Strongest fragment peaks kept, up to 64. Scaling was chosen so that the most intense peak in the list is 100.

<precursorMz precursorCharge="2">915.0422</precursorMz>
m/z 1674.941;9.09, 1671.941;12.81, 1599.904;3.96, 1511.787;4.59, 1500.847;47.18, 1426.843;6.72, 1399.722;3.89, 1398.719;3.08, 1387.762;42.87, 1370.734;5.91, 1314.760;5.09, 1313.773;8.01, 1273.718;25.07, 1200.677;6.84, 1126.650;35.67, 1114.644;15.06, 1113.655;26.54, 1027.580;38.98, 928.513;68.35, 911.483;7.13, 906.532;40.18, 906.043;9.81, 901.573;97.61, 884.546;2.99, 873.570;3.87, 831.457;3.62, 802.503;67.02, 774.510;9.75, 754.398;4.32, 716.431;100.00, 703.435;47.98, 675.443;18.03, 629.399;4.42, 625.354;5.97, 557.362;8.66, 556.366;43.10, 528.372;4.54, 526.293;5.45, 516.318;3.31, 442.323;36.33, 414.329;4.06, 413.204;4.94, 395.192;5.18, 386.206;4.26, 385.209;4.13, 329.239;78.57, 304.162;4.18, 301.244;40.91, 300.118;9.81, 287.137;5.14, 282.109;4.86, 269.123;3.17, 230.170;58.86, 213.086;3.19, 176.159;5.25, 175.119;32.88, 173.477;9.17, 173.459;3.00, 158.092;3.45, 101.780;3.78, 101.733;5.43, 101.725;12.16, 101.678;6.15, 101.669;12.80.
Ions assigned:
y1	175.119
y2	304.162
y4	516.318
y5	629.399
y6	716.431
y7	831.457
y8	928.513
y9	1027.580
y10	1126.650
y11	1273.718
y12	1387.762
y13	1500.847
b1	329.239
b2	442.323
b3	556.366
b4	703.435
b5	802.503
b6	901.573
b8	1113.655
b9	1200.677
b10	1313.773
b11	1426.843
y1-17	158.092
y2-17	287.137
y3-17	386.206
y8-17	911.483
y12-17	1370.734
b6-17	884.546
a1	301.244
a2	414.329
a3	528.372
a4	675.443
a5	774.510
p-18^2	906.043
p-17^2	906.532
internal-PD	213.086
internal-PDS-18	282.109
internal-PDS	300.118
internal-PDSL	413.204
internal-PDSLLV	625.354
whole tag	230.170
Shortlist:
- [TMT6plex]-VLNFVVPDSLLVER	very strong, 99%
Mods: a TMT 6/10/11-plex tag on the N-terminus
Chemical formula: C82[13C]4H142N19[15N]O23
Calculated monoisotopic mass: 1828.0661 Da
Matched intensity: 88%
Bonds covered: 13 of 13
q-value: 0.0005
From protein: adenylate kinase (CHLRE_12g557600v5, A0A2K3D5Q3)
Position in protein: 138-151
Precursor neutral mass: 1828.070 Da
Residues the ladder does not order: none

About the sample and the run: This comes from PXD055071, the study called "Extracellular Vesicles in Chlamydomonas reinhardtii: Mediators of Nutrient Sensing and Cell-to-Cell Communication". Sampled organism(s): Chlamydomonas reinhardtii. The sample: material: extracellular vesicles from culture medium. The protein sample was treated with trypsin for digestion. MS instrument: Orbitrap Fusion | fragmentation: HCD.